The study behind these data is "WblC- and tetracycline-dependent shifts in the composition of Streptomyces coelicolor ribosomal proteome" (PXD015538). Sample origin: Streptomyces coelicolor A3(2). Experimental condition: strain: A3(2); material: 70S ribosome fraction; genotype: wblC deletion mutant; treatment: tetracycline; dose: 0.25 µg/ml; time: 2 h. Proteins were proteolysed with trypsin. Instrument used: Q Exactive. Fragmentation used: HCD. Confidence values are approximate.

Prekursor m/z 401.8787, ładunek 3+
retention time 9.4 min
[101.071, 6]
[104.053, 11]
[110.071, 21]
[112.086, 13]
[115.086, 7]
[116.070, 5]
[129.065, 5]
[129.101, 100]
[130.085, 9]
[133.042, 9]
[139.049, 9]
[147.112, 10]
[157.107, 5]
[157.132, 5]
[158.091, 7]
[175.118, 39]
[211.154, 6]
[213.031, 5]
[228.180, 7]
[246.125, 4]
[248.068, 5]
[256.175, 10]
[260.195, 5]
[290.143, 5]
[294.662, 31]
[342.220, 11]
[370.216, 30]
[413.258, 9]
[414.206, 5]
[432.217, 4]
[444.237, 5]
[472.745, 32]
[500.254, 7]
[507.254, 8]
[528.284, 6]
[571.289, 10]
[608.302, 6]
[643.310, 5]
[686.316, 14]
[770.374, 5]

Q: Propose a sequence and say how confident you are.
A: MKGAIDAARDR [98%]

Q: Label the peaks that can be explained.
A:
| m/z | ion |
|---|---|
| 104.053 | immonium M |
| 112.086 | immonium R-NH3 |
| 157.107 | y1-H2O+ |
| 158.091 | y1-NH3+ |
| 175.118 | y1+ |
| 290.143 | y2+ |
| 294.662 | y5++ |
| 414.206 | int. DAAR |
| 444.237 | y8++ |
| 472.745 | y9++ |
| 500.254 | y4-NH3+ |
| 528.284 | y10-NH3++ |
| 571.289 | y5-NH3+ |
| 686.316 | y6-NH3+ |

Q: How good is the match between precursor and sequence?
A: Calculated m/z: 401.8803; error: -3.9 ppm.

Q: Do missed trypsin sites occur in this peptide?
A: Number missed: 2, directly after K2 and R9.

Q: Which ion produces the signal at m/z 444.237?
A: It is y8++ at m/z 444.237: the last 8 residues (AIDAARDR), charge 2+.

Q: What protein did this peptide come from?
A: Phosphoglycerate mutase (SCO4470, Q9F2R9), residues 139 to 149.